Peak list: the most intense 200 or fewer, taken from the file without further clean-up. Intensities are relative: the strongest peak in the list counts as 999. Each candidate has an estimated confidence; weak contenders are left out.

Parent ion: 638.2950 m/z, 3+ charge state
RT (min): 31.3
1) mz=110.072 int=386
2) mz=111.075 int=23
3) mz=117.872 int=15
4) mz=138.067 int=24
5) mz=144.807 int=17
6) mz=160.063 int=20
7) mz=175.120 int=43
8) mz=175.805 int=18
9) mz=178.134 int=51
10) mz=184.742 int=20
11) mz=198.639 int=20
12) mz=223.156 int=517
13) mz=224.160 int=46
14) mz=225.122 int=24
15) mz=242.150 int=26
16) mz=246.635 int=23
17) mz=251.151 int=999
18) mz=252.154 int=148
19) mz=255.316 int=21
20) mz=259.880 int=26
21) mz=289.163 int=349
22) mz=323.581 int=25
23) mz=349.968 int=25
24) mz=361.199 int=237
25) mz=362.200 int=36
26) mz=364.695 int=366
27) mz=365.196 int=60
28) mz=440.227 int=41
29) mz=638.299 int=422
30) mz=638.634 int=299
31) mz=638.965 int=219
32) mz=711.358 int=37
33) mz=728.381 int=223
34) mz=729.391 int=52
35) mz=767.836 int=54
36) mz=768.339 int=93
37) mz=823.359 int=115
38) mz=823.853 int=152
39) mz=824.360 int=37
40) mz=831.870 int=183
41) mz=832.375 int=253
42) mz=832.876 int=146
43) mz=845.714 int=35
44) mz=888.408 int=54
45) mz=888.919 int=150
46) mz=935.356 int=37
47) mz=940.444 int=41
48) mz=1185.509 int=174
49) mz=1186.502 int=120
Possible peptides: {"HLQSSAWEMDGPRENR": "very likely, 90%"}
Error: -0.7 ppm | Bonds covered: 6 of 15 | Protein: Cell division cycle-associated protein 4 (CDCA4, Q9BXL8) | Position in protein: 140-155
Labelled peaks: y1 +R (175.120); y2 +N (289.163); y6 (728.381); y6(2+) (364.695); y13(2+) (767.836); y14(2+) +Q (831.870); y15(2+) +L (888.408); b2 +HL (251.151); b10 (1185.509); y6-17 (711.358); y14-17(2+) (823.359); b3-18 (361.199); a2 (223.156); prec(3+) (638.299); internal LQ (242.150); internal GPRE (440.227); imm(H) (110.072); imm(H) M+1 (111.075); a2 M+1 (224.160); b2 M+1 (252.154); b3-18 M+1 (362.200); y6(2+) M+1 (365.196); prec(3+) M+1 (638.634); prec(3+) M+2 (638.965); y6 M+1 (729.391); y13(2+) M+1 (768.339); y14(2+) M+1 (832.375); y14(2+) M+2 (832.876)

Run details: Species of origin: Homo sapiens. Enzyme used for proteolysis: trypsin. Tandem mass spectra were obtained by HCD.